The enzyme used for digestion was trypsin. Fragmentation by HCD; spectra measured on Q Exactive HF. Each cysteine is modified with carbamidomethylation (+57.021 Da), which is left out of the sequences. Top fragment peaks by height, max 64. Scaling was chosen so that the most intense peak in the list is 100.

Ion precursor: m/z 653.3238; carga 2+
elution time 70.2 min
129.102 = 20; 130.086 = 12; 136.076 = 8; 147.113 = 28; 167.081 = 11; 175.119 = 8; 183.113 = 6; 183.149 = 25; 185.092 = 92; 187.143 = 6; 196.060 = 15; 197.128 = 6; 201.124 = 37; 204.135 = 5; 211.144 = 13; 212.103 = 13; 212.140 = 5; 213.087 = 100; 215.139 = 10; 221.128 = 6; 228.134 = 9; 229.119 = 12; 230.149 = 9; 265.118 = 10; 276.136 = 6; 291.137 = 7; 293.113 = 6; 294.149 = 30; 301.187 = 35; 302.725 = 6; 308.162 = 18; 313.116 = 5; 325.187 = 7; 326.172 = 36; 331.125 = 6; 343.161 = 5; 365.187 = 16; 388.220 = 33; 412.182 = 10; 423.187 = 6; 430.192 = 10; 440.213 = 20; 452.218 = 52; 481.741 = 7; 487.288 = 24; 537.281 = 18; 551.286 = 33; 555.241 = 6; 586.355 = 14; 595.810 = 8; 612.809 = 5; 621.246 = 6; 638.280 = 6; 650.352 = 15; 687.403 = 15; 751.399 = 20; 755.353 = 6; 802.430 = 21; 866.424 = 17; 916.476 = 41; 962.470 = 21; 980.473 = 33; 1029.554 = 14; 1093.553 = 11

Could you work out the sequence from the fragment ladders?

The precursor's neutral mass is 1304.633 Da, given m/z 653.3238 and charge 2+.

Take water plus a proton (19.018) as the start and read the y series from the C-terminus:
y1 147.113: +128.095 = K
y2 294.149: +147.036 = M(+15.99)
y3 365.187: +71.038 = A
y4 452.218: +87.031 = S
y5 551.286: +99.068 = V
y6 650.352: +99.066 = V
y7 751.399: +101.047 = T
y8 866.424: +115.025 = D
y9 980.473: +114.049 = N
y10 1093.553: +113.080 = L/I
Beyond the last y ion, up to the whole peptide (MH+): 212.09 = a gap that fits D + P (order open)

b series | from N-terminus | start H+ (1.007):
b2 213.087: +212.080 = a gap that fits D + P (order open)
b3 326.172: +113.085 = L/I
b4 440.213: +114.041 = N
b5 555.241: +115.028 = D
b7 755.353: +200.112 = a gap that fits L/I + S, or T + V (order open)

Sequence with mass gaps: <212.080>LNDTVVSAM(ox)K. I and L are not distinguished.

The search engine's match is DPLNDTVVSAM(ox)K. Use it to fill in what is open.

212.080 = DP (calculated 212.080)
The peptide's calculated mass is 1304.628 Da.

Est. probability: 0.99
Matched peaks: b2 213.087; a2 185.092; y4 452.218; y9-CH4SO 916.476; int TV 201.124; b3 326.172; y3-CH4SO 301.187; y9 980.473; y4-CH4SO 388.220; y5 551.286; y2 294.149; y1 147.113; int PL-CO 183.149; y5-CH4SO 487.288; y8-CH4SO 802.430; y9-H2O 962.470; y7 751.399; b4 440.213; y1-H2O 129.102; b3-H2O 308.162; y8 866.424; y3 365.187; y6 650.352; y7-CH4SO 687.403; y10-CH4SO 1029.554; y6-CH4SO 586.355; int PL 211.144; y1-NH3 130.086; y10 1093.553; int NDTV 430.192; int LN 228.134; y2-CH4SO 230.149; y11 2+ 595.810; int PLN 325.187; y9-H2O 2+ 481.741; b6-H2O 638.280; b4-NH3 423.187; y2-H2O 276.136; int NDT 331.125; b5 555.241; b7 755.353; int TV-H2O 183.113; int NDT-H2O 313.116; int LND 343.161